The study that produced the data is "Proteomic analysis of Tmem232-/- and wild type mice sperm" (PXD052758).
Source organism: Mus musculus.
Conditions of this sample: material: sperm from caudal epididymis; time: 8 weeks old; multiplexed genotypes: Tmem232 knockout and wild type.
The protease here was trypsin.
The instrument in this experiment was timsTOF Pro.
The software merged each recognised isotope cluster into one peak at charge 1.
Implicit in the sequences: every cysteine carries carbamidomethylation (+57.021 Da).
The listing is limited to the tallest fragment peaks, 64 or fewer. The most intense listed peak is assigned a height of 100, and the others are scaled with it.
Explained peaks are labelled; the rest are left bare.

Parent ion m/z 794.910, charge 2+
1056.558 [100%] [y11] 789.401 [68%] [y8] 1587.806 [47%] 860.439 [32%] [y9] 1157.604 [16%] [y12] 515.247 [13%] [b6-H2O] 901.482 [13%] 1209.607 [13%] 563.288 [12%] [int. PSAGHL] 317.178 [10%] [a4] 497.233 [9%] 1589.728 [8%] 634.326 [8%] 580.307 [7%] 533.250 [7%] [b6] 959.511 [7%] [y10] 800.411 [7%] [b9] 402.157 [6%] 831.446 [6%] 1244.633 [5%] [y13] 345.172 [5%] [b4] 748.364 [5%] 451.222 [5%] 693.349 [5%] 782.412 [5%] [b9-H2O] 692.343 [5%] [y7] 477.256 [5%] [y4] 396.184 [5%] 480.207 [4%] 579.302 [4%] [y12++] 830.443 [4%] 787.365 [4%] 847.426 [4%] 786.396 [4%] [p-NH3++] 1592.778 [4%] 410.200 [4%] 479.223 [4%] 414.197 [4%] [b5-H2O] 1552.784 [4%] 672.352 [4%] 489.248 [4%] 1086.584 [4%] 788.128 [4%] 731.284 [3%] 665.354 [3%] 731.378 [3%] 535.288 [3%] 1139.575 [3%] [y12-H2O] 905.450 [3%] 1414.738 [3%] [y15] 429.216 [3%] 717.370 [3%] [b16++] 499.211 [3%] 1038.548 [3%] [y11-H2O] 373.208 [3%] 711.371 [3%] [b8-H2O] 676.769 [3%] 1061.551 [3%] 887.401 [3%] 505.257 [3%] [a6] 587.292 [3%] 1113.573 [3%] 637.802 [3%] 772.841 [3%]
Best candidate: SSGLSTPVAPSAGHLAH, 99%
PTMs: none
Formula: C68H109N21O23
Calculated mass: 1587.8005 Da
Intensity explained: 59%
Bond coverage: 10 of 16
Protein: KN motif and ankyrin repeat domain-containing protein 2 (Kank2, Q8BX02)
Location: 173-189
Species: Mus musculus
Precursor neutral mass: 1587.805 Da
Termini: one end was not made by the enzyme